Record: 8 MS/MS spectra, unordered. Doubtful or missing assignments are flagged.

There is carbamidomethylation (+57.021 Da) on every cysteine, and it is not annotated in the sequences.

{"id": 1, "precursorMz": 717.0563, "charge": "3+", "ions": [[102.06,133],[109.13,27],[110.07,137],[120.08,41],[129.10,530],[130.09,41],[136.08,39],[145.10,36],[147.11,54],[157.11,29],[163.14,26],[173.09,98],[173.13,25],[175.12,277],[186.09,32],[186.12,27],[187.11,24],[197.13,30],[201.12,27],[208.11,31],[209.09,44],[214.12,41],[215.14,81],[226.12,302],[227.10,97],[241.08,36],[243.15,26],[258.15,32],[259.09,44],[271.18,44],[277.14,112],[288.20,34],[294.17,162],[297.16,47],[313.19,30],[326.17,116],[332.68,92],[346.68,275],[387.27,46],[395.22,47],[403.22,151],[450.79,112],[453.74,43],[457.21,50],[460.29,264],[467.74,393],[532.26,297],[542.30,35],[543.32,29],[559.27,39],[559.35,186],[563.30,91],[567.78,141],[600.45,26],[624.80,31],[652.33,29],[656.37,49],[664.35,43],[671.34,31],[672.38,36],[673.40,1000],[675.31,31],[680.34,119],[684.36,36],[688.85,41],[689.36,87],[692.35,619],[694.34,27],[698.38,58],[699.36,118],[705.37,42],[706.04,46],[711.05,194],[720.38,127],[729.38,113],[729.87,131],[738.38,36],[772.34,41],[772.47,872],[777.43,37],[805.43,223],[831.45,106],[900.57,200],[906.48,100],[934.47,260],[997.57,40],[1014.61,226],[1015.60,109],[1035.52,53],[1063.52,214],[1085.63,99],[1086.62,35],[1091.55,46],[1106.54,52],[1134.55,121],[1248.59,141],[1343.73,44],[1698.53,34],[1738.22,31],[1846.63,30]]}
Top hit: HRTPAEIEEANKVNVATLR selected as M+1
Certainty: confident, 99%
Formula: C91H154N30O30; Bonds covered: 15 of 18; Species: Neurospora crassa; Order not shown by the fragments: H1-R2, P4-A5, A16-T17
Annotated peaks: 175.12 [y1], 288.20 [y2], 460.29 [y4], 559.35 [y5], 673.40 [y6], 772.47 [y7], 900.57 [y8], 450.79 [y8^2], 1014.61 [y9], 1085.63 [y10], 543.32 [y10^2], 1343.73 [y12], 294.17 [b2], 395.22 [b3], 563.30 [b5], 692.35 [b6], 346.68 [b6^2], 805.43 [b7], 403.22 [b7^2], 934.47 [b8], 467.74 [b8^2], 1063.52 [b9], 532.26 [b9^2], 1134.55 [b10], 567.78 [b10^2], 1248.59 [b11], 624.80 [b11^2], 688.85 [b12^2], 738.38 [b13^2], 157.11 [y1-H2O], 271.18 [y2-NH3], 186.12 [y3-H2O^2], 656.37 [y6-NH3], 997.57 [y9-NH3], 277.14 [b2-NH3], 675.31 [b6-NH3], 559.27 [b10-NH3^2], 680.34 [b12-NH3^2], 729.38 [b13-H2O^2], 729.87 [b13-NH3^2], 664.35 [a6], 777.43 [a7], 906.48 [a8], 1035.52 [a9], 711.05 [p-NH3^3], 145.10 [int. AT-CO], 173.09 [int. AT], 186.09 [int. AN], 197.13 [int. TL-H2O], 214.12 [int. VN], 215.14 [int. TL], 241.08 [int. EE-H2O], 243.15 [int. NK], 259.09 [int. EE], 313.19 [int. VNV], 102.06 [imm. E], 110.07 [imm. H], 689.36 [b12^2 13C]

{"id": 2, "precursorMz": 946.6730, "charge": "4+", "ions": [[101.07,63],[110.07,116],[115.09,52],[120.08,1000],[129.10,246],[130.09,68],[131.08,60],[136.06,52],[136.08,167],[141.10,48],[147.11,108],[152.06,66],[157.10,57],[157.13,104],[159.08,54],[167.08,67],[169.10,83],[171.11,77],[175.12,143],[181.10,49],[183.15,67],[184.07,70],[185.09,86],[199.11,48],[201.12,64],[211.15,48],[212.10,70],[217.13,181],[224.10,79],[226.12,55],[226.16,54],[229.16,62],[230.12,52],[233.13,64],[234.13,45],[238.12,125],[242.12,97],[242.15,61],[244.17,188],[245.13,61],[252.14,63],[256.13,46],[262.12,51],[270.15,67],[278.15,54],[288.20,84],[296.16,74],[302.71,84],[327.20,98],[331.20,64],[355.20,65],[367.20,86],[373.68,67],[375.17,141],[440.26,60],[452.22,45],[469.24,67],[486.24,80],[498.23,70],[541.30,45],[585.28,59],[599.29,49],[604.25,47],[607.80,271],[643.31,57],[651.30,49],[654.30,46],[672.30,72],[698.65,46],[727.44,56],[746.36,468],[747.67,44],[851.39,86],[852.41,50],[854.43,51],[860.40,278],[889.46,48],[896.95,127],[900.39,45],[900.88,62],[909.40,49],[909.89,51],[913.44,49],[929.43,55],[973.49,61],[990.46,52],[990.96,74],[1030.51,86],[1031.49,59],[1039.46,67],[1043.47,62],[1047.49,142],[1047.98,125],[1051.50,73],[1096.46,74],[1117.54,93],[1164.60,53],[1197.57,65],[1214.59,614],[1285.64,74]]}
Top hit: SAPPTAMSS[Phospho]PNVSPPHSYSPYNFAPSGLNPYSHSR selected as M+2
Certainty: unlikely, 25%
Competing matches: SAPPTAMSSPNVS[Phospho]PPHSYSPYNFAPSGLNPYSHSR selected as M+2 [unlikely, 20%]; SAPPTAMSSPNVSPPHSYS[Phospho]PYNFAPSGLNPYSHSR selected as M+2 [unlikely, 10%]; SAPPTAMS[Phospho]SPNVSPPHSYSPYNFAPSGLNPYSHSR selected as M+2 [unlikely, 10%]
Positional isomers that this scan does not fully resolve.
Annotated peaks (top candidate): 175.12 [y1], 486.24 [y4], 746.36 [y6], 373.68 [y6^2], 860.40 [y7], 973.49 [y8], 1030.51 [y9], 1117.54 [y10], 1214.59 [y11], 607.80 [y11^2], 1285.64 [y12], 643.31 [y12^2], 159.08 [b2], 256.13 [b3], 1197.57 [y11-NH3], 599.29 [y11-NH3^2], 238.12 [b3-H2O], 131.08 [a2], 141.10 [int. AP-CO], 157.10 [int. SP-CO], 167.08 [int. SP-H2O], 169.10 [int. AP], 171.11 [int. GL], 181.10 [int. PT-H2O], 185.09 [int. SP], 199.11 [int. PT], 212.10 [int. PN], 224.10 [int. PSG-H2O], 234.13 [int. NF-CO], 242.12 [int. PSG], 252.14 [int. PTA-H2O], 262.12 [int. NF], 270.15 [int. PTA], 278.15 [int. PPT-H2O], 296.16 [int. PPT], 355.20 [int. PSGL], 367.20 [int. APPT], 375.17 [int. PYN], 469.24 [int. PSGLN], 585.28 [int. PPTAMS], 110.07 [imm. H], 120.08 [imm. F], 136.08 [imm. Y]

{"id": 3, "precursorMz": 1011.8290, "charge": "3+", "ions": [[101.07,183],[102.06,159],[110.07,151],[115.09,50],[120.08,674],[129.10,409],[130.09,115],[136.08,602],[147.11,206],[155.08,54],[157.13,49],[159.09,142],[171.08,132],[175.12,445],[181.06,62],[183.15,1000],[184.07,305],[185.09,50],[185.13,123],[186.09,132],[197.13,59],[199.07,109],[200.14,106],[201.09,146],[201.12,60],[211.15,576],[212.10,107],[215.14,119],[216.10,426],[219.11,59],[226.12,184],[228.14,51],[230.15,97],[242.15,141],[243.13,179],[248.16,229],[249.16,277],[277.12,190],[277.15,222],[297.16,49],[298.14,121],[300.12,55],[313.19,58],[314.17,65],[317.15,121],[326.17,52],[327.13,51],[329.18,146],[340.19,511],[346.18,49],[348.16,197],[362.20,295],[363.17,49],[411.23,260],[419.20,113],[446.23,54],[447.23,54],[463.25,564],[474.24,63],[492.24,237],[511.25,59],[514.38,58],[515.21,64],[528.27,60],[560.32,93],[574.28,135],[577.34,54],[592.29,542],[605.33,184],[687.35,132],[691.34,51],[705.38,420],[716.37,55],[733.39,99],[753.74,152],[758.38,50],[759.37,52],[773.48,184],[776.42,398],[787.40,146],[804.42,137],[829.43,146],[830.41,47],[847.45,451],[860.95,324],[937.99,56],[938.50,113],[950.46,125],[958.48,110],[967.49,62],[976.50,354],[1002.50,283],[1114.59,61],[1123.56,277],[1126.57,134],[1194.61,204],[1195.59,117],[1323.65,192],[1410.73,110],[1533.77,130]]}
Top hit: LYTNIQAYSQTSEPIEAFEAAIETNTK selected as M+1
Certainty: probable, 95%
Formula: C134H206N32O48; Bonds covered: 19 of 26; Species: Neurospora crassa; Order not shown by the fragments: L1-Y2, T3-N4, S9-E13, P14-I15
Annotated peaks: 147.11 [y1], 248.16 [y2], 362.20 [y3], 463.25 [y4], 592.29 [y5], 705.38 [y6], 776.42 [y7], 847.45 [y8], 976.50 [y9], 1123.56 [y10], 1194.61 [y11], 1323.65 [y12], 1533.77 [y14], 277.15 [b2], 492.24 [b4], 605.33 [b5], 733.39 [b6], 804.42 [b7], 967.49 [b8], 129.10 [y1-H2O], 130.09 [y1-NH3], 230.15 [y2-H2O], 446.23 [y4-NH3], 574.28 [y5-H2O], 830.41 [y8-NH3], 958.48 [y9-H2O], 758.38 [y14-H2O^2], 474.24 [b4-H2O], 716.37 [b6-NH3], 787.40 [b7-NH3], 950.46 [b8-NH3], 249.16 [a2], 577.34 [a5], 157.13 [int. AI-CO], 183.15 [int. PI-CO], 185.13 [int. AI], 200.14 [int. NI-CO], 201.09 [int. EA], 211.15 [int. PI], 215.14 [int. IE-CO], 216.10 [int. TN], 219.11 [int. AF], 228.14 [int. NI], 242.15 [int. IQ], 243.13 [int. IE], 277.12 [int. FE], 313.19 [int. IQA], 314.17 [int. IEA], 317.15 [int. SQT], 329.18 [int. TNI], 340.19 [int. EPI], 348.16 [int. EAF], 363.17 [int. QAY], 411.23 [int. PIEA], 419.20 [int. AFEA], 101.07 [imm. Q], 102.06 [imm. E], 120.08 [imm. F], 136.08 [imm. Y]

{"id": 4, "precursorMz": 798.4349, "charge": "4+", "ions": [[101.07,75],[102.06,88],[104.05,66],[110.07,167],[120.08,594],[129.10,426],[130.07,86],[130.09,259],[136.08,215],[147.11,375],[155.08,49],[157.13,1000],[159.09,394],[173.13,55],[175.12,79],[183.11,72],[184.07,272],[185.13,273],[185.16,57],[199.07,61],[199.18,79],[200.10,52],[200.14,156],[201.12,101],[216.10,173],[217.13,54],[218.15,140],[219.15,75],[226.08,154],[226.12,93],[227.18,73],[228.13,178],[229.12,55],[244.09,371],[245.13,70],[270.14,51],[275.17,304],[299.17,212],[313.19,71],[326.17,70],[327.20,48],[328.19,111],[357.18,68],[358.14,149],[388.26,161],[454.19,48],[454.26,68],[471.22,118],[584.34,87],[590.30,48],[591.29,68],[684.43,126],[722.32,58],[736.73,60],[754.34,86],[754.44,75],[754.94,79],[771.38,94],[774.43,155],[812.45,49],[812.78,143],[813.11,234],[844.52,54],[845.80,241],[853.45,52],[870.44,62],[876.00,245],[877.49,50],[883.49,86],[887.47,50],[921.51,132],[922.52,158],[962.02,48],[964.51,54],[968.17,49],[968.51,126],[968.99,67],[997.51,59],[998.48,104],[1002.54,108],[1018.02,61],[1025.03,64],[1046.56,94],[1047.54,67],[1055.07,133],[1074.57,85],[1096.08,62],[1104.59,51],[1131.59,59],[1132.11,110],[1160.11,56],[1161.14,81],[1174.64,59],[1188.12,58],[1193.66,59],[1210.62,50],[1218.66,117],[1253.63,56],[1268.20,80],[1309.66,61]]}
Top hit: AINENLVDLVWGDSRPPRPSEPVFLLGAK selected as M+1
Certainty: probable, 95%
Formula: C145H229N39O42; Bonds covered: 17 of 28; Species: Neurospora crassa; Order not shown by the fragments: A1-I2, G12-D13, S14-R15, P16-E21, P22-L25
Annotated peaks: 147.11 [y1], 218.15 [y2], 275.17 [y3], 388.26 [y4], 844.52 [y8], 754.44 [y14^2], 876.00 [y16^2], 584.34 [y16^3], 962.02 [y18^2], 1055.07 [y19^2], 1104.59 [y20^2], 736.73 [y20^3], 1161.14 [y21^2], 774.43 [y21^3], 1218.66 [y22^2], 812.78 [y22^3], 1268.20 [y23^2], 845.80 [y23^3], 883.49 [y24^3], 921.51 [y25^3], 1002.54 [y27^3], 185.13 [b2], 299.17 [b3], 129.10 [y1-H2O], 130.09 [y1-NH3], 200.14 [y2-H2O], 201.12 [y2-NH3], 1046.56 [y19-NH3^2], 1096.08 [y20-NH3^2], 157.13 [a2], 199.18 [int. LL-CO], 216.10 [int. NE-CO], 226.08 [int. NE-H2O], 227.18 [int. LL], 228.13 [int. IN], 229.12 [int. DL], 244.09 [int. NE], 326.17 [int. EPV], 327.20 [int. NLV], 328.19 [int. LVD], 357.18 [int. INE], 358.14 [int. NEN], 471.22 [int. INEN], 102.06 [imm. E], 120.08 [imm. F], 159.09 [imm. W], 754.94 [y14^2 13C], 813.11 [y22^3 13C]

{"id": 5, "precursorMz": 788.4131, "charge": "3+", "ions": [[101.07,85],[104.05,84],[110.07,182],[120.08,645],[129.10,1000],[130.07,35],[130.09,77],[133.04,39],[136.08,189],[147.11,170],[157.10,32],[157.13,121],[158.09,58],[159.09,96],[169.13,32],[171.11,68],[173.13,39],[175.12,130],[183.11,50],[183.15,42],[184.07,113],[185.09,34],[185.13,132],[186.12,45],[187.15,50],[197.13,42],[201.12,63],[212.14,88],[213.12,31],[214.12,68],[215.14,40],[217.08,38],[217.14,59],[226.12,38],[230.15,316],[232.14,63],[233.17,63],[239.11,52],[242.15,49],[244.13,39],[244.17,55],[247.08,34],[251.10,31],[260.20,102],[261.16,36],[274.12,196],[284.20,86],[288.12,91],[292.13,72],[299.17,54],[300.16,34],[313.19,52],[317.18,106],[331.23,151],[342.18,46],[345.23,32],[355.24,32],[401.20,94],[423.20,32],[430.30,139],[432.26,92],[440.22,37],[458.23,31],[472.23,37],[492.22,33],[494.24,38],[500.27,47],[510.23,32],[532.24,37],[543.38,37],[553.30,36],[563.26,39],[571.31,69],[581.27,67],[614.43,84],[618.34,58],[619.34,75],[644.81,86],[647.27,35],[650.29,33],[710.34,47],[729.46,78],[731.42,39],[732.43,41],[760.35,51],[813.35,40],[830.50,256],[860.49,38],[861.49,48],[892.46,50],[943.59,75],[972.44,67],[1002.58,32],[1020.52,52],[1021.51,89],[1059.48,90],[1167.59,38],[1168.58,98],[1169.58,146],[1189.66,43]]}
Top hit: TKSPSTHASYLDMITDAIVALK selected as M+1
Certainty: confident, 99%
Formula: C104H172N26O34S; Bonds covered: 12 of 21; Species: Neurospora crassa; Order not shown by the fragments: T1-K2, P4-L11, A17-I18
Annotated peaks: 147.11 [y1], 260.20 [y2], 331.23 [y3], 430.30 [y4], 614.43 [y6], 729.46 [y7], 830.50 [y8], 943.59 [y9], 1189.66 [y11], 230.15 [b2], 317.18 [b3], 644.81 [b12^2], 710.34 [b13^2], 129.10 [y1-H2O], 130.09 [y1-NH3], 212.14 [b2-H2O], 213.12 [b2-NH3], 299.17 [b3-H2O], 300.16 [b3-NH3], 440.22 [b9-H2O^2], 284.20 [int. AIV], 288.12 [int. TDA], 313.19 [int. KSP], 355.24 [int. AIVA], 401.20 [int. ITDA], 423.20 [int. PSTH], 494.24 [int. PSTHA], 581.27 [int. PSTHAS], 104.05 [imm. M], 110.07 [imm. H], 136.08 [imm. Y]

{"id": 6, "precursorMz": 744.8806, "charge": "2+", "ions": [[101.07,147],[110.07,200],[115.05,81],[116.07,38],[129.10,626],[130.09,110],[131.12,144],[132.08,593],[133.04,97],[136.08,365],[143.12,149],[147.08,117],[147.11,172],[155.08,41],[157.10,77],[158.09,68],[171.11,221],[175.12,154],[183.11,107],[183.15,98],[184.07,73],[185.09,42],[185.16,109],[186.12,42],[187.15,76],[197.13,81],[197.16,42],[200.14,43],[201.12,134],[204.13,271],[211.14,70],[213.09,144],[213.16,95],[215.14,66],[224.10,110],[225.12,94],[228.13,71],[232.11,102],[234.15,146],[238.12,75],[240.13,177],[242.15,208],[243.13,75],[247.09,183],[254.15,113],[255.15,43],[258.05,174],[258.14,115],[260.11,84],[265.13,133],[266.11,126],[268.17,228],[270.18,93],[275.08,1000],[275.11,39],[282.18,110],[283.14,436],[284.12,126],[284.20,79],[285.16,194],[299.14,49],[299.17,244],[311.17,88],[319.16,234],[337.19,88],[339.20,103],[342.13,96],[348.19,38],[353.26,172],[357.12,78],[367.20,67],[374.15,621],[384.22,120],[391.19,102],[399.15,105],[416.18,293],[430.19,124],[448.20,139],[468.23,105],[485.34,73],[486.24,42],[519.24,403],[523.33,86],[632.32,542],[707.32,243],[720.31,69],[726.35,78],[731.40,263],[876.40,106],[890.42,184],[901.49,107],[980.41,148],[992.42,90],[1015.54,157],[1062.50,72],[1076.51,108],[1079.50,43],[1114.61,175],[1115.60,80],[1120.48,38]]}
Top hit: NCVVNGIVLAEDGK selected as M+1
Certainty: confident, 99%
Formula: C62H106N18O22S; Bonds covered: 11 of 13; Species: Neurospora crassa; Order not shown by the fragments: N1-C2, G6-I7
Annotated peaks: 147.11 [y1], 204.13 [y2], 319.16 [y3], 448.20 [y4], 519.24 [y5], 632.32 [y6], 731.40 [y7], 901.49 [y9], 1015.54 [y10], 1114.61 [y11], 275.08 [b2], 374.15 [b3], 129.10 [y1-H2O], 130.09 [y1-NH3], 186.12 [y2-H2O], 430.19 [y4-H2O], 258.05 [b2-NH3], 357.12 [b3-NH3], 247.09 [a2], 270.18 [int. GIV], 284.20 [int. VLA], 285.16 [int. NGI], 384.22 [int. VNGI], 133.04 [imm. C(cam)]

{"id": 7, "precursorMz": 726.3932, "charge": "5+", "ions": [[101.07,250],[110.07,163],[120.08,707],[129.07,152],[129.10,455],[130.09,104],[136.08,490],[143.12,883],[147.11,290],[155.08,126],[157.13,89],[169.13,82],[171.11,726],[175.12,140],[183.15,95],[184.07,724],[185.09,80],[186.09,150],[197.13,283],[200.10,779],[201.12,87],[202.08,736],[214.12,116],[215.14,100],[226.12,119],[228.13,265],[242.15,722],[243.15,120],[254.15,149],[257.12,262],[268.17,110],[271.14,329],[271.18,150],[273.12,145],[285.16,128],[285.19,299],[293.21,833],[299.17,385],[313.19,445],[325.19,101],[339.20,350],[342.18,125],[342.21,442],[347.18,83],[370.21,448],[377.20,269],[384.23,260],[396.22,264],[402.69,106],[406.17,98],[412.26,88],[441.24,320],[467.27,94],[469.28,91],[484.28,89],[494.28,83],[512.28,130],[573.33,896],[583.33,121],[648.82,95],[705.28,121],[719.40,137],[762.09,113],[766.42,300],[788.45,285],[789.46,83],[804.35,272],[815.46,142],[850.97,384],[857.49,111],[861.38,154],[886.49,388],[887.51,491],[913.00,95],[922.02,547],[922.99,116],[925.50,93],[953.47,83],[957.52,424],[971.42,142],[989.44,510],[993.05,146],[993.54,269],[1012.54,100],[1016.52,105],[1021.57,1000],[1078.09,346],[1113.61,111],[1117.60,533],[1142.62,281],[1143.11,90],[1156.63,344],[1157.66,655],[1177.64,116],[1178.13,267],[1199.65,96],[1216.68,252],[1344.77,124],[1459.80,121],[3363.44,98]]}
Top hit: SNATEMAVGAGIAVAGALGAAAAAVADKVTEVSKPVTEK selected as M+2
Certainty: confident, 99%
Formula: C155H265N43O54S; Bonds covered: 25 of 38; Species: Neurospora crassa; Order not shown by the fragments: S1-N2, T4-A7, A10-G11, I12-V14, A15-G16, V25-A26, T30-E31, S33-K34, P35-V36, T37-E38
Annotated peaks: 147.11 [y1], 377.20 [y3], 573.33 [y5], 788.45 [y7], 887.51 [y8], 1117.60 [y10], 1216.68 [y11], 1344.77 [y12], 1459.80 [y13], 815.46 [y15^2], 850.97 [y16^2], 886.49 [y17^2], 922.02 [y18^2], 957.52 [y19^2], 993.05 [y20^2], 1021.57 [y21^2], 1078.09 [y22^2], 1113.61 [y23^2], 1177.64 [y25^2], 202.08 [b2], 273.12 [b3], 705.28 [b7], 804.35 [b8], 861.38 [b9], 989.44 [b11], 129.10 [y1-H2O], 130.09 [y1-NH3], 342.21 [y6-H2O^2], 1199.65 [y11-NH3], 913.00 [y18-H2O^2], 1012.54 [y21-H2O^2], 184.07 [b2-H2O], 971.42 [b11-H2O], 186.09 [int. GAG], 200.10 [int. AGA], 214.12 [int. AAA], 228.13 [int. AVG], 242.15 [int. AGI], 271.14 [int. GAAA], 299.17 [int. AVGA], 313.19 [int. SKP], 412.26 [int. VSKP], 993.54 [y20^2 13C], 1178.13 [y25^2 13C]

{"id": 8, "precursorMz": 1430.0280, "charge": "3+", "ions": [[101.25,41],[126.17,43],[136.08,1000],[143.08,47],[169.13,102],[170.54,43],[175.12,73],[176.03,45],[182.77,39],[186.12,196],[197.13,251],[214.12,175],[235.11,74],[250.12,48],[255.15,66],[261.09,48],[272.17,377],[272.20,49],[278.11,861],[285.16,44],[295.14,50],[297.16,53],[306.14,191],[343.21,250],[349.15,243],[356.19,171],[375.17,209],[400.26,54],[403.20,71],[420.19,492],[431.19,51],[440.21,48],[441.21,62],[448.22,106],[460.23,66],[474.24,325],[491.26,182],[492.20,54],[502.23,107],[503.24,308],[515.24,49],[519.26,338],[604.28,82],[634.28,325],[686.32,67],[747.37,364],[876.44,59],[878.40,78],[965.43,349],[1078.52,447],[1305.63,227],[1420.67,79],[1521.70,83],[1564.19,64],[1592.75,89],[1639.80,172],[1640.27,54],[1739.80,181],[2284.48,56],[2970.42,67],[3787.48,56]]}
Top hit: AAYNVTTSSDPVIQELAEKDEATIFATDNILSMLMCAPR selected as M+2
Certainty: probable, 85%
Formula: C184H297N47O64S3; Bonds covered: 18 of 38; Species: Neurospora crassa; Order not shown by the fragments: T6-I24, N29-I30
Annotated peaks: 175.12 [y1], 272.17 [y2], 343.21 [y3], 503.24 [y4], 634.28 [y5], 747.37 [y6], 878.40 [y7], 965.43 [y8], 1078.52 [y9], 1305.63 [y11], 1420.67 [y12], 1521.70 [y13], 1592.75 [y14], 1739.80 [y15], 143.08 [b2], 306.14 [b3], 420.19 [b4], 519.26 [b5], 255.15 [y2-NH3], 431.19 [y7-NH3^2], 502.23 [b5-NH3], 491.26 [a5], 169.13 [int. PV-CO], 186.12 [int. NV-CO], 197.13 [int. PV], 214.12 [int. NV], 235.11 [int. AY], 250.12 [int. YN-CO], 278.11 [int. YN], 349.15 [int. AYN], 448.22 [int. AYNV], 136.08 [imm. Y]

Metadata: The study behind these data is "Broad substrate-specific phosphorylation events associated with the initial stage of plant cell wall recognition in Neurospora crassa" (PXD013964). The biological source of the sample is Neurospora crassa. Protease for the digest: trypsin. The instrument was Q Exactive.